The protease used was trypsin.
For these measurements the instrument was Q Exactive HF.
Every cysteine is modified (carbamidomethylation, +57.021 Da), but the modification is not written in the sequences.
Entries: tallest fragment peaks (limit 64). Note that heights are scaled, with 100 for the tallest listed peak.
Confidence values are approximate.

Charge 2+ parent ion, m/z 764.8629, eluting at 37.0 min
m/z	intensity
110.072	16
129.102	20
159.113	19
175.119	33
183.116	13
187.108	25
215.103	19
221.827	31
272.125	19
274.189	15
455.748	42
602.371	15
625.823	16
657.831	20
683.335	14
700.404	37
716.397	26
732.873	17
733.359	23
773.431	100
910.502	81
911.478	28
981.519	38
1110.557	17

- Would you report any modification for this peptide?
  Yes, it has oxidation on M4.

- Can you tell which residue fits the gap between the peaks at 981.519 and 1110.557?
  The gap equals 129.038 and corresponds to glutamate (E), which has a residue mass of 129.043.

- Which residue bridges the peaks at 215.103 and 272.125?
  It works out to 57.022, which fits glycine (G) (residue mass 57.021).

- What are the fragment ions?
  175.12: y1 | 274.19: y2 | 602.37: y5 | 716.40: y6 | 773.43: y7 | 910.50: y8 | 455.75: y8 2+ | 981.52: y9 | 1110.56: y10 | 215.10: b2 | 272.13: b3 | 187.11: a2 | 110.07: imm H

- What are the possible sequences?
    VDGM[Oxidation]EAHGNSQIVR	99%

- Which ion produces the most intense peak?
  m/z 773.431 is y7: the last 7 residues (GNSQIVR), charge 1+.

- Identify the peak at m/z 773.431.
  The ion at m/z 773.431 is y7, corresponding to the last 7 residues (GNSQIVR), charge 1+.